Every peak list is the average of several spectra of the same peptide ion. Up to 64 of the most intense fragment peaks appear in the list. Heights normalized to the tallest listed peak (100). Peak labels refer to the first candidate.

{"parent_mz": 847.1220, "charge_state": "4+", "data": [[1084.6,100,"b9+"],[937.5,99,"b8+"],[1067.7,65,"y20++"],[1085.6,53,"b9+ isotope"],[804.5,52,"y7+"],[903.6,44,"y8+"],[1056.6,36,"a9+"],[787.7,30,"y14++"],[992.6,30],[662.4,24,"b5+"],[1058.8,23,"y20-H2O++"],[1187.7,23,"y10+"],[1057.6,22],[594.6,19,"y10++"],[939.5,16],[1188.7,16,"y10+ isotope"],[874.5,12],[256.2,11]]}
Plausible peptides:
- RTM[+15.9949]EQFAGFPASDDGEGPSSDFHVDSEGLQR, probability 90%
PTMs: oxidation on M3 | Elemental formula: C142H209N41O54S | Explained intensity: 87% | Cleavages seen: 8 of 30 | Order not fixed by the main ion series: R1-Q5, F6-G8, P10-A11, S12-G17, P18-D21, F22-H23, D25-R31

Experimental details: Organism: Zea mays. For these spectra the fragmentation method was HCD. Fragment m/z values are accurate only to about 0.5.